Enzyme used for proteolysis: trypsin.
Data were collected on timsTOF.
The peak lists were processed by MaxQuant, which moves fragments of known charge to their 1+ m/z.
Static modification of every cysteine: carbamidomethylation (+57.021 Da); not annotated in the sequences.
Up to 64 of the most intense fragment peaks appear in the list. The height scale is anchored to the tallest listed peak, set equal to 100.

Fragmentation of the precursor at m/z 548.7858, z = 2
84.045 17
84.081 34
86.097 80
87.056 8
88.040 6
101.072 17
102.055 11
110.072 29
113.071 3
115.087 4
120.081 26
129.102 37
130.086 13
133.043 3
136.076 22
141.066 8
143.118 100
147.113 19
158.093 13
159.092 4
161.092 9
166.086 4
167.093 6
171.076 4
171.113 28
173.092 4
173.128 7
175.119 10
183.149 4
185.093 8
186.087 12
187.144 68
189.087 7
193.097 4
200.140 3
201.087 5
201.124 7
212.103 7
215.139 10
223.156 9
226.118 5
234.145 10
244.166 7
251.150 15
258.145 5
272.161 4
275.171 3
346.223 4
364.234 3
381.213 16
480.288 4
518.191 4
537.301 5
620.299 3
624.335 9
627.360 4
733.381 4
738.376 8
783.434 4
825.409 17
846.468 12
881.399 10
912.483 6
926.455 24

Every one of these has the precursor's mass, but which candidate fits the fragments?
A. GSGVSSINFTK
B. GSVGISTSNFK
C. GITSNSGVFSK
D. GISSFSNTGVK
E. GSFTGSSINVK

GITSNSGVFSK, option C. b and y ions matched in the spectrum: 1 for A, 1 for B, 10 for C, 4 for D and 1 for E.

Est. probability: 99%
Interpreted peaks: 143.118 -> a2; 86.097 -> Imm-L/I; 187.144 -> int(IT-CO); 129.102 -> y1-H2O; 84.081 -> Imm-K-NH3; 171.113 -> b2; 120.081 -> Imm-F; 926.455 -> y9; 147.113 -> y1; 825.409 -> y8; 381.213 -> y3; 130.086 -> y1-NH3; 234.145 -> y2; 215.139 -> int(IT); 624.335 -> y6; 161.092 -> int(TS-CO); 87.056 -> Imm-N; 738.376 -> y7; 189.087 -> int(TS); 244.166 -> a3; 537.301 -> y5; 272.161 -> b3; 171.076 -> int(TS-H2O)